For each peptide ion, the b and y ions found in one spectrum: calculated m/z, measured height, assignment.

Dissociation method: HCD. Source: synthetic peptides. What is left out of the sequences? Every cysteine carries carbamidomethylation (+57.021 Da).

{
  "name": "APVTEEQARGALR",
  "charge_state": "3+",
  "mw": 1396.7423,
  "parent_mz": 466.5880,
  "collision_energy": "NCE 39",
  "peak_mz": [169.097, 175.119, 268.166, 288.203, 386.233, 416.262, 450.754, 515.275, 565.799, 615.333, 663.860],
  "I": [22.6, 50.7, 3.8, 5.6, 14.1, 10.0, 17.6, 17.1, 100.0, 80.5, 10.5],
  "label": ["b2", "y1", "b3", "y2", "y7++", "y4", "y8++", "y9++", "y10++", "y11++", "y12++"]
}

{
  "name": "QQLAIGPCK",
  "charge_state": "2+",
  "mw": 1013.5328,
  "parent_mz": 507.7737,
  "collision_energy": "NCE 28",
  "peak_mz": [147.113, 257.124, 287.655, 307.143, 370.208, 379.715, 404.196, 441.246, 461.218, 554.330, 574.302, 645.339, 758.423, 868.435, 886.482],
  "I": [6.9, 10.6, 0.8, 5.5, 4.7, 3.0, 16.2, 2.9, 100.0, 0.6, 45.7, 43.2, 41.4, 1.7, 2.3],
  "label": ["y1", "b2", "y5++", "y2", "b3", "y7++", "y3", "b4", "y4", "b5", "y5", "y6", "y7", "b8", "y8"]
}

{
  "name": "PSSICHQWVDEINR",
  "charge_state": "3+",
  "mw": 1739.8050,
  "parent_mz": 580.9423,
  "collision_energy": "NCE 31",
  "peak_mz": [175.119, 185.092, 272.124, 341.652, 402.246, 405.682, 498.721, 531.289, 548.256, 598.794, 646.315, 670.290, 678.809, 682.298, 735.351, 745.384, 778.867, 810.356, 822.383, 931.463, 1059.522],
  "I": [12.8, 22.0, 6.5, 4.2, 12.8, 26.2, 15.3, 21.1, 13.1, 9.4, 61.9, 4.7, 19.1, 15.8, 9.8, 44.6, 45.9, 9.9, 100.0, 46.4, 18.4],
  "label": ["y1", "b2", "b3", "b6++", "y3", "b7++", "b8++", "y4", "b9++", "y9++", "y5", "b11++", "y10++", "b6", "y11++", "y6", "y12++", "b7", "y13++", "y7", "y8"]
}

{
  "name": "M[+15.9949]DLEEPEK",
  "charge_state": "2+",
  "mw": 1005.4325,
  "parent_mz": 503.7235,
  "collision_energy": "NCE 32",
  "peak_mz": [147.113, 263.070, 276.155, 372.692, 373.208, 376.154, 502.251, 505.196, 631.293, 634.239, 744.377, 859.404],
  "I": [23.1, 38.0, 7.4, 2.8, 100.0, 20.1, 22.1, 5.4, 58.4, 3.6, 39.3, 27.3],
  "label": ["y1", "b2", "y2", "y6++", "y3", "b3", "y4", "b4", "y5", "b5", "y6", "y7"]
}

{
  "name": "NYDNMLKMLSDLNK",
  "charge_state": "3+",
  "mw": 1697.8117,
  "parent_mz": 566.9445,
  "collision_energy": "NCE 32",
  "peak_mz": [147.113, 261.156, 278.114, 374.240, 393.140, 410.715, 474.763, 489.267, 531.305, 576.299, 596.825, 638.224, 653.846, 689.383, 711.360, 792.892, 820.423, 948.518, 1061.602],
  "I": [70.9, 58.7, 13.7, 38.8, 15.0, 5.9, 18.8, 22.6, 7.1, 100.0, 12.6, 6.3, 33.6, 63.6, 70.5, 26.6, 81.8, 41.6, 10.9],
  "label": ["y1", "y2", "b2", "y3", "b3", "y7++", "y8++", "y4", "y9++", "y5", "y10++", "b5", "y11++", "y6", "y12++", "y13++", "y7", "y8", "y9"]
}

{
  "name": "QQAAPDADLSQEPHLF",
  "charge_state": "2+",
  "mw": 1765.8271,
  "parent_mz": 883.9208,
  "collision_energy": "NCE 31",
  "peak_mz": [257.124, 279.170, 328.162, 399.199, 416.229, 513.282, 642.325, 682.315, 684.825, 720.344, 770.383, 857.415, 970.499, 1085.526, 1156.563, 1271.590, 1351.612, 1368.643, 1439.680, 1510.717],
  "I": [53.5, 3.9, 48.3, 19.1, 26.8, 100.0, 14.0, 1.6, 21.0, 3.7, 8.3, 33.6, 22.8, 11.6, 17.3, 8.2, 6.3, 69.2, 10.6, 11.9],
  "label": ["b2", "y2", "b3", "b4", "y3", "y4", "y5", "b7", "y12++", "y13++", "y6", "y7", "y8", "y9", "y10", "y11", "b13", "y12", "y13", "y14"]
}

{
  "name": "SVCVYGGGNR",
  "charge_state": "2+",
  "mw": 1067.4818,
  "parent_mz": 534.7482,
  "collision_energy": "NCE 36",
  "peak_mz": [175.119, 187.108, 289.162, 346.183, 347.138, 403.205, 446.207, 460.226, 623.290, 722.358, 882.389],
  "I": [7.3, 14.7, 0.7, 1.8, 20.6, 6.5, 1.5, 41.8, 100.0, 31.7, 47.9],
  "label": ["y1", "b2", "y2", "y3", "b3", "y4", "b4", "y5", "y6", "y7", "y8"]
}

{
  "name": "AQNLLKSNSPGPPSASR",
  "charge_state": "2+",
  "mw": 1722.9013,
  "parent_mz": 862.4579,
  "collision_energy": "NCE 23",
  "peak_mz": [262.151, 314.146, 427.230, 540.314, 614.326, 762.910, 768.400, 855.432, 956.516, 969.475, 1056.507, 1184.602, 1297.686],
  "I": [32.3, 18.7, 29.2, 20.5, 14.6, 34.5, 66.9, 19.4, 31.1, 22.4, 100.0, 46.9, 29.7],
  "label": ["y2", "b3", "b4", "b5", "y6", "y15++", "y8", "y9", "b9", "y10", "y11", "y12", "y13"]
}

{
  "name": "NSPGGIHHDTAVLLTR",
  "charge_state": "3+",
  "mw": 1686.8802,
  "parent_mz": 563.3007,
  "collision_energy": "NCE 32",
  "peak_mz": [175.119, 202.082, 251.671, 276.167, 299.135, 301.205, 336.724, 389.251, 502.335, 513.291, 544.249, 581.820, 593.784, 601.403, 638.362, 650.326, 666.873, 672.440, 695.383, 743.910, 773.488, 787.426, 888.515, 1025.574, 1162.633, 1389.760],
  "I": [7.3, 22.7, 1.3, 4.9, 1.5, 0.8, 0.2, 12.6, 21.0, 15.3, 0.5, 19.6, 0.4, 11.9, 1.7, 0.2, 8.6, 7.5, 38.3, 100.0, 13.2, 2.7, 15.5, 14.2, 3.2, 0.3],
  "label": ["y1", "b2", "y4++", "y2", "b3", "y5++", "y6++", "y3", "y4", "y9++", "b11++", "y10++", "b12++", "y5", "y11++", "b13++", "y12++", "y6", "y13++", "y14++", "y7", "y15++", "y8", "y9", "y10", "y13"]
}